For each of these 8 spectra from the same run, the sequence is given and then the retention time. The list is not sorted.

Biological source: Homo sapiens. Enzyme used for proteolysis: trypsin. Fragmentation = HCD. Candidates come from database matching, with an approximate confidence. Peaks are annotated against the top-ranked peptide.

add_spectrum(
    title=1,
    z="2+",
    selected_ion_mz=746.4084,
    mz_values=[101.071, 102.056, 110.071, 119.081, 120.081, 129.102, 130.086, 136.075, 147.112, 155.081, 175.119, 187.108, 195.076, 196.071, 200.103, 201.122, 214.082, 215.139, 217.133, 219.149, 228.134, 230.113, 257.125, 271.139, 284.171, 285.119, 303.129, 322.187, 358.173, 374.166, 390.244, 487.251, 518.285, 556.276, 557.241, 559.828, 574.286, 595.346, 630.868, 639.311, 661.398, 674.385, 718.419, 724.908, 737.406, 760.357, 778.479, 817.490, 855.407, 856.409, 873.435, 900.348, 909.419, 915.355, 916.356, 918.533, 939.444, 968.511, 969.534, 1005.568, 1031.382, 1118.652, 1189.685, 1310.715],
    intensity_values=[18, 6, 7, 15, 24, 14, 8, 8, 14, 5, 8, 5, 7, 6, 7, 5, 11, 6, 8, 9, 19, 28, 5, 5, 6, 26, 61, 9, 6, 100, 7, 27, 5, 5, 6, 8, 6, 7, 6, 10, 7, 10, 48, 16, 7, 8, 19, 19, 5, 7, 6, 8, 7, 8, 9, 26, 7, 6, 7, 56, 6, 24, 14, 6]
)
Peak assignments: 147.11 y(1) +K | 390.24 y(3) +SR | 661.40 y(6) +SAI | 718.42 y(7) +G | 817.49 y(8) +V | 918.53 y(9) +T | 1005.57 y(10) +S | 1118.65 y(11) +L | 559.83 y(11)²⁺ | 1189.69 y(12) +A | 595.35 y(12)²⁺ | 630.87 y(13)²⁺ +A | 674.39 y(14)²⁺ +S | 303.13 b(3) +(+43.01)-TSA | 374.17 b(4) +A | 487.25 b(5) +L | 574.29 b(6) +S | 129.10 y(1)-H2O | 130.09 y(1)-NH3 | 214.08 b(2)-H2O | 285.12 b(3)-H2O | 556.28 b(6)-H2O | 737.41 precursor-H2O²⁺ | 201.12 internal LS | 230.11 internal SAA
Interpretation: (+43.01)-TSAALSTVGSAISRK
Estimated probability: 0.99
Not ruled out: none
Retention time: 181.8 min

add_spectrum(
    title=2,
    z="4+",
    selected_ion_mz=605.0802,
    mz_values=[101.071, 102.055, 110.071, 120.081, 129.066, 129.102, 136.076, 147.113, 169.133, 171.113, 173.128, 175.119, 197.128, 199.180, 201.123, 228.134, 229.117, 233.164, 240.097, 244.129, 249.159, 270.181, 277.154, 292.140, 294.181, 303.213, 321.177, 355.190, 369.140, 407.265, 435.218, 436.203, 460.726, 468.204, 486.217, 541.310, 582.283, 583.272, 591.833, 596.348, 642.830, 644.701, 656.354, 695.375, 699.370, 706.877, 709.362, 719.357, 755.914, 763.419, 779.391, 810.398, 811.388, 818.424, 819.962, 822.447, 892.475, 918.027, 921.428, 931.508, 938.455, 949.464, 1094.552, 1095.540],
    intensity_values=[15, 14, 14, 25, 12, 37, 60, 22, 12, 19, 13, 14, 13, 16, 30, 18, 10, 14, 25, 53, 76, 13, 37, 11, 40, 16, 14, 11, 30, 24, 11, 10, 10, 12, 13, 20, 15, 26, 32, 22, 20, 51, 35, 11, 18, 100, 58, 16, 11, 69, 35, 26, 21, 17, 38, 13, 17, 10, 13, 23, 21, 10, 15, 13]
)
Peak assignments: 147.11 y(1) +K | 303.21 y(2) +R | 541.31 y(9)²⁺ | 591.83 y(10)²⁺ +T | 656.35 y(11)²⁺ +E | 706.88 y(12)²⁺ +T | 763.42 y(13)²⁺ +I | 819.96 y(14)²⁺ +I | 918.03 y(16)²⁺ +PV | 644.70 y(17)³⁺ +P | 486.22 b(4) | 583.27 b(5) +P | 779.39 b(7) +PV | 892.48 b(8) +I | 129.10 y(1)-H2O | 240.10 b(2)-H2O | 369.14 b(3)-H2O | 468.20 b(4)-H2O | 102.06 a(1) | 294.18 internal VPP | 407.27 internal PPVI | 101.07 Q immonium
Interpretation: EQEVPPVIITETPLREPADRK
Estimated probability: 0.99
Not ruled out: none
Retention time: 199.0 min

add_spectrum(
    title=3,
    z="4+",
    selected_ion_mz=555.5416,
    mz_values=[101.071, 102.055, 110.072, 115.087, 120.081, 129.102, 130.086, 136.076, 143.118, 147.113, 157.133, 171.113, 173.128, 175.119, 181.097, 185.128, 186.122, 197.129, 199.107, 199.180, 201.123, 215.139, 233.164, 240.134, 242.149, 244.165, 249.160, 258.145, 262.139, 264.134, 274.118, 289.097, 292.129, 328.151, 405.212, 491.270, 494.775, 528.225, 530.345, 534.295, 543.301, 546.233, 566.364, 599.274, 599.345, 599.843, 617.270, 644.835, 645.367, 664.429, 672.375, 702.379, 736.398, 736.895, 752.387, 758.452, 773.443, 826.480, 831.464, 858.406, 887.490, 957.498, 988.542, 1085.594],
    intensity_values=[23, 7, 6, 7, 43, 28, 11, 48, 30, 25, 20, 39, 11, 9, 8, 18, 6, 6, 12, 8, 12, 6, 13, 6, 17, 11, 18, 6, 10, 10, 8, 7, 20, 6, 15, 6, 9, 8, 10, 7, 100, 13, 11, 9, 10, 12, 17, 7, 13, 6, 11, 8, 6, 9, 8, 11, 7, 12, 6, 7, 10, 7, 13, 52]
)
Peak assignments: 147.11 y(1) +K | 530.35 y(4) +QVR | 645.37 y(5) +D | 758.45 y(6) +L | 887.49 y(7) +E | 988.54 y(8) +T | 494.78 y(8)²⁺ | 1085.59 y(9) +P | 543.30 y(9)²⁺ | 599.84 y(10)²⁺ +I | 171.11 b(2) +VA | 242.15 b(3) +A | 546.23 b(6) +SC(+57.02)G | 617.27 b(7) +A | 858.41 b(9) +IQ | 129.10 y(1)-H2O | 130.09 y(1)-NH3 | 534.30 y(9)-H2O²⁺ | 672.38 y(11)-H2O²⁺ | 736.40 y(12)-H2O²⁺ | 736.90 y(12)-NH3²⁺ | 528.23 b(6)-H2O | 143.12 a(2) | 157.13 internal AI-CO | 181.10 internal PT-H2O | 185.13 internal AI | 199.11 internal PT | 264.13 internal QY-CO | 289.10 internal C(+57.02)GA | 292.13 internal QY | 328.15 internal PTE | 405.21 internal IQY | 101.07 Q immonium | 102.06 E immonium | 136.08 Y immonium
Interpretation: VAASC(+57.02)GAIQYIPTELDQVRK
Estimated probability: 0.99
Not ruled out: none
Retention time: 209.1 min

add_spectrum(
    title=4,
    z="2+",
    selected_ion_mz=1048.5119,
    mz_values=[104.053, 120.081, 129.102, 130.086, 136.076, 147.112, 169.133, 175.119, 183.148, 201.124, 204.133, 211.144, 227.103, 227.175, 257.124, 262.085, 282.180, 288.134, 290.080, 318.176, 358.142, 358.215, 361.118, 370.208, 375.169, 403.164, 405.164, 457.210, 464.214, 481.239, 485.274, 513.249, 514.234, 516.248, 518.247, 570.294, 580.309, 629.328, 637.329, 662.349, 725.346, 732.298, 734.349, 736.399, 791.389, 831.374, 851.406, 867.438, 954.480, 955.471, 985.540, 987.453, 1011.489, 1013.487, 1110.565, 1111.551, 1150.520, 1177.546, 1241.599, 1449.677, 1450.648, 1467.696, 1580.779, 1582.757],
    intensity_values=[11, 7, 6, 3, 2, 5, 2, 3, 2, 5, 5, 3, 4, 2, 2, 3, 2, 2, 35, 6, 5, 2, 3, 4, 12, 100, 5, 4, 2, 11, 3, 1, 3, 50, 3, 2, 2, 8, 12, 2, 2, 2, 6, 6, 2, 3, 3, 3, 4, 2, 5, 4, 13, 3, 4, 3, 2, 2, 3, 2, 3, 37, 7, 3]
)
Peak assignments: 147.11 y(1) +K | 204.13 y(2) +G | 318.18 y(3) +N | 481.24 y(4) +Y | 580.31 y(5) +V | 637.33 y(6) +G | 736.40 y(7) +V | 867.44 y(8) +M | 1011.49 y(10) +GS | 1110.57 y(11) +V | 1241.60 y(12) +M | 1467.70 y(14) +PE | 734.35 y(14)²⁺ | 1580.78 y(15) +L | 290.08 b(2) +(+43.01)-DM | 403.16 b(3) +I | 516.25 b(4) +I | 629.33 b(5) +L | 129.10 y(1)-H2O | 130.09 y(1)-NH3 | 464.21 y(4)-NH3 | 1449.68 y(14)-H2O | 725.35 y(14)-H2O²⁺ | 262.09 a(2) | 375.17 a(3) | 183.15 internal LP-CO | 211.14 internal LP | 227.10 internal PE | 227.18 internal II | 358.14 internal PEM | 358.22 internal MII | 457.21 internal PEMV | 514.23 internal PEMVG | 104.05 M immonium | 136.08 Y immonium
Interpretation: (+43.01)-DMIILPEMVGSMVGVYNGK
Estimated probability: 0.99
Not ruled out: none
Retention time: 259.1 min

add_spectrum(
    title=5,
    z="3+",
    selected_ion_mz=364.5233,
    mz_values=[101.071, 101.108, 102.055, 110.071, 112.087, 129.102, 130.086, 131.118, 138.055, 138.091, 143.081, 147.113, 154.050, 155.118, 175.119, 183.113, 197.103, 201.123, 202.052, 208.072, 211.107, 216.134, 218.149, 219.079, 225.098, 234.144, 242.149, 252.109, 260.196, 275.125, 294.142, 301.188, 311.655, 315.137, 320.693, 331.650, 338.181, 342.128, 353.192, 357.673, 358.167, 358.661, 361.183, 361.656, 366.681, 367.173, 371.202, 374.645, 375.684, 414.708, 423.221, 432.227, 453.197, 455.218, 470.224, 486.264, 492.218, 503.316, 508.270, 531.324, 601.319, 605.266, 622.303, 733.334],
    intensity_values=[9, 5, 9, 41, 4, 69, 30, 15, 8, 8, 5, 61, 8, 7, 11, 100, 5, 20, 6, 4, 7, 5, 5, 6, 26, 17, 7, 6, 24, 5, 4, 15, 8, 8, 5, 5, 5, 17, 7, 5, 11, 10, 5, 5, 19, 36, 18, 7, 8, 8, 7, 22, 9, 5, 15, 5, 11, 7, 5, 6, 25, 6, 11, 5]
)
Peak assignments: 147.11 y(1) +K | 234.14 y(2) +S | 371.20 y(3) +H | 622.30 y(5) +NH | 311.66 y(5)²⁺ | 375.68 y(6)²⁺ +Q | 432.23 y(7)²⁺ +L | 361.18 b(6)²⁺ | 129.10 y(1)-H2O | 130.09 y(1)-NH3 | 216.13 y(2)-H2O | 353.19 y(3)-H2O | 733.33 y(6)-NH3 | 366.68 y(6)-H2O²⁺ | 367.17 y(6)-NH3²⁺ | 423.22 y(7)-H2O²⁺ | 211.11 b(2)-H2O | 102.06 a(1) | 201.12 a(2) | 101.07 Q immonium | 101.11 K immonium | 110.07 H immonium
Interpretation: EVLQNHHSK
Estimated probability: 0.99
Not ruled out: none
Retention time: 15.9 min

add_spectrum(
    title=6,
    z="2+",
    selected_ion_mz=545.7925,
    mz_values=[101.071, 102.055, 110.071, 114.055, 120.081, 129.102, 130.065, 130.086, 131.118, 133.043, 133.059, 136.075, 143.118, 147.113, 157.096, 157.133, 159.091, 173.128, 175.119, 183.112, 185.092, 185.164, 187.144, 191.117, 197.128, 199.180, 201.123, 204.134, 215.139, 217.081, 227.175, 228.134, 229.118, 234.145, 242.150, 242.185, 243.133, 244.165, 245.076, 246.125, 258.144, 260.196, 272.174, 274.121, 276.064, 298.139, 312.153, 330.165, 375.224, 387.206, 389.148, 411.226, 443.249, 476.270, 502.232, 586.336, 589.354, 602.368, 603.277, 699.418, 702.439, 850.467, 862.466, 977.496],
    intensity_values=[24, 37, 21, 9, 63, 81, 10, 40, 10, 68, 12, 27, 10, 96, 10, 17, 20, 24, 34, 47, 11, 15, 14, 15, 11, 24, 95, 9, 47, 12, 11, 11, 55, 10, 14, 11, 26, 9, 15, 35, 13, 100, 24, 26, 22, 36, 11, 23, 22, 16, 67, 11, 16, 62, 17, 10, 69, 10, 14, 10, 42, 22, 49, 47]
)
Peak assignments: 147.11 y(1) +K | 260.20 y(2) +I | 375.22 y(3) +D | 476.27 y(4) +T | 589.35 y(5) +I | 702.44 y(6) +L | 862.47 y(7) +C(+57.02) | 977.50 y(8) +D | 229.12 b(2) +LD | 389.15 b(3) +C(+57.02) | 502.23 b(4) +L | 129.10 y(1)-H2O | 130.09 y(1)-NH3 | 242.19 y(2)-H2O | 201.12 a(2) | 187.14 internal IT-CO | 197.13 internal IT-H2O | 199.18 internal LI-CO | 215.14 internal IT | 217.08 internal TD | 227.18 internal LI | 246.13 internal C(+57.02)L-CO | 274.12 internal C(+57.02)L | 276.06 internal DC(+57.02) | 312.15 internal ITD-H2O | 330.17 internal ITD | 387.21 internal C(+57.02)LI | 443.25 internal LITD | 133.04 C(cam) immonium
Interpretation: LDC(+57.02)LITDIK
Estimated probability: 0.99
Not ruled out: none
Retention time: 170.7 min

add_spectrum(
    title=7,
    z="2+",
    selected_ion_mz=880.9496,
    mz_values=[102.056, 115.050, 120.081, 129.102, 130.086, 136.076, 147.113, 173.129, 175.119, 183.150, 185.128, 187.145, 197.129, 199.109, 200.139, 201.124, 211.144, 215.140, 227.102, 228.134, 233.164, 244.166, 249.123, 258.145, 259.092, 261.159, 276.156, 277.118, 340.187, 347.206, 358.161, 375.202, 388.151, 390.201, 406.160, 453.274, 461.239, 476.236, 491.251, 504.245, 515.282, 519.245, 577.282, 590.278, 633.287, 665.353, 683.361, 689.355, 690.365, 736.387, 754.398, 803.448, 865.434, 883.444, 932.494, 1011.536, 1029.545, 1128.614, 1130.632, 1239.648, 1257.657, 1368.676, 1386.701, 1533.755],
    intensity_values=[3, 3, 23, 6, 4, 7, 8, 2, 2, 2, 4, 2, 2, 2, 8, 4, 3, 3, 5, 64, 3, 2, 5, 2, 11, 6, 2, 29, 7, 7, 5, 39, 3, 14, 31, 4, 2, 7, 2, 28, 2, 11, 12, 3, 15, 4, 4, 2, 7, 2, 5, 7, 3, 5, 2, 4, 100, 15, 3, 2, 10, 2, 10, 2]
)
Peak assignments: 147.11 y(1) +K | 276.16 y(2) +E | 476.24 y(4) +EA | 577.28 y(5) +T | 690.37 y(6) +L | 803.45 y(7) +L | 932.49 y(8) +E | 1029.55 y(9) +P | 515.28 y(9)²⁺ | 1128.61 y(10) +V | 1257.66 y(11) +E | 1386.70 y(12) +E | 1533.76 y(13) +F | 115.05 b(1) +(+43.01)-A | 228.13 b(2) +L | 375.20 b(3) +F | 504.25 b(4) +E | 633.29 b(5) +E | 129.10 y(1)-H2O | 130.09 y(1)-NH3 | 258.15 y(2)-H2O | 1011.54 y(9)-H2O | 1239.65 y(11)-H2O | 1368.68 y(12)-H2O | 200.14 a(2) | 347.21 a(3) | 187.15 internal LT-CO | 197.13 internal VP | 199.11 internal PE-CO | 215.14 internal LT | 227.10 internal PE | 233.16 internal LF-CO | 249.12 internal FE-CO | 259.09 internal EE | 261.16 internal LF | 277.12 internal FE | 340.19 internal PEL | 358.16 internal EEV | 388.15 internal FEE-H2O | 390.20 internal LFE | 406.16 internal FEE | 453.27 internal PELL | 519.25 internal LFEE | 683.36 internal PELLTE | 102.06 E immonium | 120.08 F immonium
Interpretation: (+43.01)-ALFEEVPELLTEAEK
Estimated probability: 0.99
Not ruled out: none
Retention time: 258.3 min

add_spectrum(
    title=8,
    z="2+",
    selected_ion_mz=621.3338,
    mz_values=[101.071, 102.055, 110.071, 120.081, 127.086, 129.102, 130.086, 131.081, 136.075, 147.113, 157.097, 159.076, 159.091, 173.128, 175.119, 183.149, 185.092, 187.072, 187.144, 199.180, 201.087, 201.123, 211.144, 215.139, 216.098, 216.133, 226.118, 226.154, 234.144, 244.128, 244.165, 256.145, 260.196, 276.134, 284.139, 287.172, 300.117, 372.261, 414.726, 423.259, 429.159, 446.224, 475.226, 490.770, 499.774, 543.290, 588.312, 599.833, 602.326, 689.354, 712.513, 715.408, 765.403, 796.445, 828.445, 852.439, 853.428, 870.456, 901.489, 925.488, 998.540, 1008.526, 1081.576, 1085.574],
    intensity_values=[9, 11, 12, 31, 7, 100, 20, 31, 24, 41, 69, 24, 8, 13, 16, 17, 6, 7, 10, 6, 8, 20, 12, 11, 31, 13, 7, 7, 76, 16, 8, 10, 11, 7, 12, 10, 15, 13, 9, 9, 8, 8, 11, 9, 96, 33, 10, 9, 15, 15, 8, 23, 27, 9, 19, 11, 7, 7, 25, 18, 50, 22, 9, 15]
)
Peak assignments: 147.11 y(1) +K | 234.14 y(2) +S | 446.22 y(4) +PD | 602.33 y(5) +R | 715.41 y(6) +I | 901.49 y(7) +W | 998.54 y(8) +P | 499.77 y(8)²⁺ | 1085.57 y(9) +S | 543.29 y(9)²⁺ | 157.10 b(1) +(+43.01)-L | 244.13 b(2) +S | 796.45 b(6) | 1008.53 b(8) +PD | 130.09 y(1)-NH3 | 490.77 y(8)-H2O²⁺ | 226.12 b(2)-H2O | 129.10 a(1) | 216.13 a(2) | 185.09 internal SP | 256.15 internal PW-CO | 284.14 internal PW | 300.12 internal PDS | 765.40 internal PWIRPD | 159.09 W immonium
Interpretation: (+43.01)-LSPWIRPDSK
Estimated probability: 0.99
Not ruled out: none
Retention time: 188.4 min